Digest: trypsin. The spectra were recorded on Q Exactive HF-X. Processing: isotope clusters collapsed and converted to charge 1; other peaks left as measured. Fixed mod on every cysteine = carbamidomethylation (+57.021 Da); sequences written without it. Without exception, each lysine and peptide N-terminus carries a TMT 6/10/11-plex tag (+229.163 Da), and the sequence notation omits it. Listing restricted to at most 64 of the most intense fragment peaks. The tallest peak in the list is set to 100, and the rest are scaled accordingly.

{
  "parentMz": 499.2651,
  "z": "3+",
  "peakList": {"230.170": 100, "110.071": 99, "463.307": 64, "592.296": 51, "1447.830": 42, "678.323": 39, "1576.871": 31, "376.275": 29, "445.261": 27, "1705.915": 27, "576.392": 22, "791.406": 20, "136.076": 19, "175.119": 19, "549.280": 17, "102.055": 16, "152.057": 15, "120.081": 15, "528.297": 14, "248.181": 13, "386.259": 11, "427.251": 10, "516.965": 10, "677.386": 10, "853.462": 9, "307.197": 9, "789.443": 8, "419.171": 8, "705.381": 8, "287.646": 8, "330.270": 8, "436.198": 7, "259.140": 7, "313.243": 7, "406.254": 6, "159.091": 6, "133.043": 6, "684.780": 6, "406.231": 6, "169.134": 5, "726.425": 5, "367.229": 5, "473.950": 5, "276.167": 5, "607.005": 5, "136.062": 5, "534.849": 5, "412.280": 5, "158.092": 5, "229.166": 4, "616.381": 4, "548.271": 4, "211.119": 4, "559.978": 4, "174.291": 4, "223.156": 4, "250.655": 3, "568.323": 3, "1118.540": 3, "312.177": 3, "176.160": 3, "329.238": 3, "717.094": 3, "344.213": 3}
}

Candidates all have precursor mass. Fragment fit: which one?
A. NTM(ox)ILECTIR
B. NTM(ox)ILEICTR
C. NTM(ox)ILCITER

Choose B, NTM(ox)ILEICTR.

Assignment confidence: confident, 99%
Fragment annotation:
- 175.119: y_1
- 276.167: y_2
- 436.198: y_3
- 549.280: y_4
- 678.323: y_5
- 791.406: y_6
- 344.213: b_1
- 445.261: b_2
- 592.296: b_3
- 705.381: b_4
- 158.092: y_1-NH3
- 259.140: y_2-NH3
- 419.171: y_3-NH3
- 427.251: b_2-H2O
- 528.297: b_3-CH4SO
- 677.386: a_4
- 102.055: Imm-E
- 133.043: Imm-C(cam)
- 230.170: whole tag